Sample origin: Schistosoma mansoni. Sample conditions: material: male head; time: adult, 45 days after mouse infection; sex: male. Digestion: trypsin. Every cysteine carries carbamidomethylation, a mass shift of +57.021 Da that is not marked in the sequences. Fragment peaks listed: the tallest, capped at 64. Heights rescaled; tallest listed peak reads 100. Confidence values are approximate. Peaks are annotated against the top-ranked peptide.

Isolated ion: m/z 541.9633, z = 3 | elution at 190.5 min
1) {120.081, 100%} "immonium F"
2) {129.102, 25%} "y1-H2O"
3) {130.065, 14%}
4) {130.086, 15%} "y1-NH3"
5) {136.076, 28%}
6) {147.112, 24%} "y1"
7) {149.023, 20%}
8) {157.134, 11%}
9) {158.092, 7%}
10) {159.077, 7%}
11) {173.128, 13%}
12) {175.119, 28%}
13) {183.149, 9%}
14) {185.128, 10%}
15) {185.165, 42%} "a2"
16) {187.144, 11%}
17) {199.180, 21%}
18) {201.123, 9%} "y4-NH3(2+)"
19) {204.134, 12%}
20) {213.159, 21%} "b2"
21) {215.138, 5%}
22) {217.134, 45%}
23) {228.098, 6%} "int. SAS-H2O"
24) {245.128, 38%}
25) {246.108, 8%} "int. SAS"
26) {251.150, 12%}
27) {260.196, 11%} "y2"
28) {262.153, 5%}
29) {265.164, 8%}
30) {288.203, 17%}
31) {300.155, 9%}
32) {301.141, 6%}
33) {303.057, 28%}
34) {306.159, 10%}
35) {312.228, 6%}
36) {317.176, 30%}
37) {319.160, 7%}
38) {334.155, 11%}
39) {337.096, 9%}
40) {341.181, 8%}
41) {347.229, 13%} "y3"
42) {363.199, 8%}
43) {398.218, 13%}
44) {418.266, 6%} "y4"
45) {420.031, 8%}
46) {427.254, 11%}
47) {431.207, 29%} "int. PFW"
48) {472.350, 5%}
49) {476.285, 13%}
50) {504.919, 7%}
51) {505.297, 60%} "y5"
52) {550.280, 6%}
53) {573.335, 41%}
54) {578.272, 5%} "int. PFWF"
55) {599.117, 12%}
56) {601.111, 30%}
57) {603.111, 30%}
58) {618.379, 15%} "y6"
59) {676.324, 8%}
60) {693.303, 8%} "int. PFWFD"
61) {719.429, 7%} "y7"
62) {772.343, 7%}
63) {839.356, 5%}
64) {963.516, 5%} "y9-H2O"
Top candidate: VLPFWFDTISASIK - 99%
PTMs: none
Molecular formula: C80H118N16O20
Calculated monoisotopic mass: 1622.8708 Da
Precursor error: -1.7 ppm
Intensity explained: 39%
Taxon: Schistosoma mansoni
Measured neutral mass: 1622.868 Da
Order taken from the database: V1-L2, P3-D7